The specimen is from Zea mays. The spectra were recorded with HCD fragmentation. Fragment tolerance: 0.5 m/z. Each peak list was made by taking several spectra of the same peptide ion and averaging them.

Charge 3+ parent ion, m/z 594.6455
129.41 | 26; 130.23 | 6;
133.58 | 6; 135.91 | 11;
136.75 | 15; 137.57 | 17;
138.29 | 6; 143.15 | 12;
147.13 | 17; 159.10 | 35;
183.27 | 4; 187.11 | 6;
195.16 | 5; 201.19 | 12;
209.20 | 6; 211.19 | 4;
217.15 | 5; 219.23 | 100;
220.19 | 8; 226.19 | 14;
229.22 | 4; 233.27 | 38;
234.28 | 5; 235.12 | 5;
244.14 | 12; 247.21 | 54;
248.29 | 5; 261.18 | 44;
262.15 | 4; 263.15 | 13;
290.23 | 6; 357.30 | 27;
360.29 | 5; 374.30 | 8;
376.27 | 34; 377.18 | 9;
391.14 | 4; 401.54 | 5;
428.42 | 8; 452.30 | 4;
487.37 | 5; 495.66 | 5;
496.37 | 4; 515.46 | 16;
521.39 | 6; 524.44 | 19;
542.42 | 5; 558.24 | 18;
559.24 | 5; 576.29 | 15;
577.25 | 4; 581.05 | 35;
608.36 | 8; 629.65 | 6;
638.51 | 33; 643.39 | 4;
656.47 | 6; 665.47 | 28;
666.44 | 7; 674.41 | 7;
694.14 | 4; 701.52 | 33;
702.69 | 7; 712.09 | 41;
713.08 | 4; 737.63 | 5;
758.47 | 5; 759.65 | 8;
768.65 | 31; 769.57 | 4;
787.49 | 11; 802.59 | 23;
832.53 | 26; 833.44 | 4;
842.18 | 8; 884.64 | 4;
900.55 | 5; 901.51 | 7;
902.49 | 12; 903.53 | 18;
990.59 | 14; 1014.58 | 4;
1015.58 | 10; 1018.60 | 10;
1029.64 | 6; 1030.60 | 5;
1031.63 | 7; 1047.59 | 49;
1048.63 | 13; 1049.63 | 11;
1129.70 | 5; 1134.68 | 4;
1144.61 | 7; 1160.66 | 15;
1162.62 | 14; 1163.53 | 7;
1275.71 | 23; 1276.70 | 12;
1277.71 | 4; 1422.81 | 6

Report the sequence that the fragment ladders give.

Precursor (3+) at m/z 594.6455: neutral mass 1780.915 Da.

y series | from C-terminus | start H2O + H+ (19.018):
y1 147.13: +128.11 = K/Q
y2 261.18: +114.05 = N
y3 374.30: +113.12 = L/I
y4 521.39: +147.09 = F
y5 608.36: +86.97 = S
y6 665.47: +57.11 = G
y7 802.59: +137.12 = H
y8 903.53: +100.94 = T
y9 990.59: +87.06 = S
y10 1047.59: +57.00 = G
y11 1160.66: +113.07 = L/I
y12 1275.71: +115.05 = D
y13 1422.81: +147.10 = F
From the last y ion to the whole peptide (MH+): 359.11 = a stretch that the mass alone does not identify

The b ions, taken from the N-terminus, build up from a proton (1.007):
b2 247.21: +246.20 = possibly D + M, or F + V, or M(+15.99) + V (order not shown)
b3 360.29: +113.08 = L/I

Combined: {246.20}LFDLGSTHGSFLN(K/Q). These steps give only the mass of each gap. Read L as L or I.

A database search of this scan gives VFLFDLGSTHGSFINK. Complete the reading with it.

VF accounts for the 246.20 gap (calc. 246.137).
The whole peptide comes to 1780.915 Da, against 1780.915 measured.

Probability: 99%
Peak assignments: 219.23: a2; 247.21: b2; 1047.59: y10; 261.18: y2; 712.09: y13(2+); 581.05: y11(2+); 638.51: y12(2+); 768.65: y14(2+); 665.47: y6; 357.30: y3-NH3; 1275.71: y12; 802.59: y7; 524.44: y10(2+); 903.53: y8; 147.13: y1; 515.46: y10-H2O(2+); 1160.66: y11; 990.59: y9; 1048.63: y10 13C; 1276.70: y12 13C; 244.14: y2-NH3; 842.18: y15(2+); 374.30: y3; 608.36: y5; 666.44: y6 13C; 521.39: y4; 1422.81: y13; 360.29: b3; 452.30: y8(2+); 229.22: b2-H2O